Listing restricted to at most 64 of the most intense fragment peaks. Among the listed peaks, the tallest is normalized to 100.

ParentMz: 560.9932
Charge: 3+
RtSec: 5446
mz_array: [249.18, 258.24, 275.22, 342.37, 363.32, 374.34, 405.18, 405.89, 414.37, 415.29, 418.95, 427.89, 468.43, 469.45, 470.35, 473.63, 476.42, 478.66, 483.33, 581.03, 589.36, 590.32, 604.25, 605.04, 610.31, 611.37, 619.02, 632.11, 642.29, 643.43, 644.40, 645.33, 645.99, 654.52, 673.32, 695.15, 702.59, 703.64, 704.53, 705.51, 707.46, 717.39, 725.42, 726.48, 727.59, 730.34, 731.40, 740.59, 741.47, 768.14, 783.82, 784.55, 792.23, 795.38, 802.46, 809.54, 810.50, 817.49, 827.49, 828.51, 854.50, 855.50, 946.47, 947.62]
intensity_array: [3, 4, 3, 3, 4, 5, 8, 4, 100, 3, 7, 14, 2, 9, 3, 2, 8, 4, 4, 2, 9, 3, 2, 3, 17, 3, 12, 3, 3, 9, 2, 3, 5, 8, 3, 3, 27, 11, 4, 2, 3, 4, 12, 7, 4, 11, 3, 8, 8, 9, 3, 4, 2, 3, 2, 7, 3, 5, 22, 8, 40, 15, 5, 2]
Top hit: GRGIILDEPSVVAVQK, 0.99
Theoretical neutral mass: 1679.9570 Da; Error: +0.4 ppm; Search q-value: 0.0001; Species: Bdellovibrio bacteriovorus; Measured neutral mass: 1679.958 Da; Order not shown by the fragments: G1-D7, A13-V14
Peak annotations: 275.22 is y2; 414.37 is y8++; 427.89 is b8++; 476.42 is b9++; 619.02 is b12++; 643.43 is y6; 644.40 is y6 iso1; 707.46 is b7-H2O; 725.42 is b7; 726.48 is b7 iso1; 730.34 is y7; 731.40 is y7 iso1; 768.14 is b15++; 827.49 is y8; 828.51 is y8 iso1; 854.50 is b8; 855.50 is b8 iso1

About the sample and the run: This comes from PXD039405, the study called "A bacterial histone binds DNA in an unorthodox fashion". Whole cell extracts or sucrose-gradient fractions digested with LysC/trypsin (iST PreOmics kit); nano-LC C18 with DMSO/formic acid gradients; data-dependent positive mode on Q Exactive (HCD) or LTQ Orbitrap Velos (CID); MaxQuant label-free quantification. Conditions of this sample: organism: Bdellovibrio bacteriovorus; material: cells; extract: sucrose gradient top fraction (soluble cytosolic proteins); method: LTQ Orbitrap Velos, CID, 120 min stepped gradient. The digest was prepared with trypsin. Note that fragmentation was by CID. The fragment scans are low resolution (about ±0.5 m/z).